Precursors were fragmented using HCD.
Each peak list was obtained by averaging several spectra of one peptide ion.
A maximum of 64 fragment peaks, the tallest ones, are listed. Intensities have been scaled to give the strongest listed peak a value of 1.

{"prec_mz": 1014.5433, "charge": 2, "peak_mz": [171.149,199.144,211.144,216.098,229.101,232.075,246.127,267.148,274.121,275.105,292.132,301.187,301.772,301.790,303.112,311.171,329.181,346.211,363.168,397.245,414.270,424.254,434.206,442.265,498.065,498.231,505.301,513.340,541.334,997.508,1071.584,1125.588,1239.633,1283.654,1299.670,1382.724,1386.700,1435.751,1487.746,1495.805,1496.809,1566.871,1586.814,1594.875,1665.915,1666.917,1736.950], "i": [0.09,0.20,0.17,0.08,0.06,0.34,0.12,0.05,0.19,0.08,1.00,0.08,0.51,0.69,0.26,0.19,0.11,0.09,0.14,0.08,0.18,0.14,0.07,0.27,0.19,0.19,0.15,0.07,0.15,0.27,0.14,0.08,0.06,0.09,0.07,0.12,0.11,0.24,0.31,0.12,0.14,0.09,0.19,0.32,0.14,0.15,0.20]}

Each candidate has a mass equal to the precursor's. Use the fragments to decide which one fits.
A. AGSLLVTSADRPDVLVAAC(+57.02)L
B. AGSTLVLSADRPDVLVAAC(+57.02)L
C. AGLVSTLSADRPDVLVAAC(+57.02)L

Answer: A, AGSLLVTSADRPDVLVAAC(+57.02)L. In terms of matched b and y ions, the counts are 18 for A, 13 for B and 12 for C.

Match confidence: 0.99
Fragment annotation: y2 = 292.132, internal AC(+57.02) = 232.075, b16 = 1594.875, y14 = 1487.746, b5 = 442.265, internal AAC(+57.02) = 303.112, b18 = 1736.950, y2-H2O = 274.121, b4-H2O = 311.171, y15 = 1586.814, a5 = 414.270, b17 M+1 = 1666.917, b6 = 541.334, b5-H2O = 424.254, y3 = 363.168, b11 = 1071.584, b17 = 1665.915, b15 M+1 = 1496.809, b15 = 1495.805, b14 = 1382.724, y13 = 1386.700, b4 = 329.181, a16 = 1566.871, b13 = 1283.654, b3 = 216.098, a4 = 301.187, y12 = 1299.670, y4 = 434.206, a6 = 513.340